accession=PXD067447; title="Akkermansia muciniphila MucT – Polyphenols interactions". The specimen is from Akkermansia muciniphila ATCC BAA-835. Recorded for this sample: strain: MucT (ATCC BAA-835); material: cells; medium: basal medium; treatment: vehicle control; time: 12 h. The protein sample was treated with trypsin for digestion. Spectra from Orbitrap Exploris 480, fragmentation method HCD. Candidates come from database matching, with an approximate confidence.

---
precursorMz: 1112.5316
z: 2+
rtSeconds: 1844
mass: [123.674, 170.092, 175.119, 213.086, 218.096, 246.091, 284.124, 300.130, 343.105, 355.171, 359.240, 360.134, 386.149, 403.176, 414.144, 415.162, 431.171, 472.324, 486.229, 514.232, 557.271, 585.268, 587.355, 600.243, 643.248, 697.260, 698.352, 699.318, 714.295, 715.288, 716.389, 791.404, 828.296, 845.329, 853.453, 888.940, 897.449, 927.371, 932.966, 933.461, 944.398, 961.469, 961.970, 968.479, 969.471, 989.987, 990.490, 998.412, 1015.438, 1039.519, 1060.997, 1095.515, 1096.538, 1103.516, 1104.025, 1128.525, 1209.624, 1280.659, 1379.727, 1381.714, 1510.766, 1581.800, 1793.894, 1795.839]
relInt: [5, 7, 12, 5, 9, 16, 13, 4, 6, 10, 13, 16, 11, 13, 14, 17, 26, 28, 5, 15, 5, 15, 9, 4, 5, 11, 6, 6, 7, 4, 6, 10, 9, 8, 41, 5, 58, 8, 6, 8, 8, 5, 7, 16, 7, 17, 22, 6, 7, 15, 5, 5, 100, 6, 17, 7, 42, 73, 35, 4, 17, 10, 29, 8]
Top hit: NMGGAPDAMVAIGADHEDIAIR (99%)
Calculated monoisotopic mass: 2223.0412 Da
Explained intensity: 90%
Organism: Akkermansia muciniphila
Measured neutral mass: 2223.049 Da
Order not shown by the fragments: N1-M2, P6-D7, A20-I21
Peak annotations:
y10	1096.538
y12	1280.659
y17(2+)	897.449
y11	1209.624
y7	853.453
y13	1379.727
y17	1793.894
y4	472.324
b5	431.171
y20(2+) 13C	990.490
int PDAM	415.162
y14	1510.766
precursor-NH3(2+)	1104.025
y20(2+)	989.987
b4	360.134
y8	968.479
b2	246.091
int PDAMVA	585.268
int PDAMV	514.232
y9	1039.519
b5-NH3	414.144
y3	359.240
int APD	284.124
a5	403.176
y1	175.119
b8-NH3	697.260
y15(2+)	791.404
y15	1581.800
a2	218.096
y5	587.355
b9-NH3	828.296
b9	845.329
b10	944.398
y18(2+) 13C	933.461
b10-NH3	927.371
b8	714.295
y19(2+) 13C	961.970
b12	1128.525
b11	1015.438
b11-NH3	998.412
y18(2+)	932.966
b4-NH3	343.105
precursor-H2O(2+)	1103.516
y6	716.389
y17-NH3(2+)	888.940
y19(2+)	961.469
b7	643.248
int PD	213.086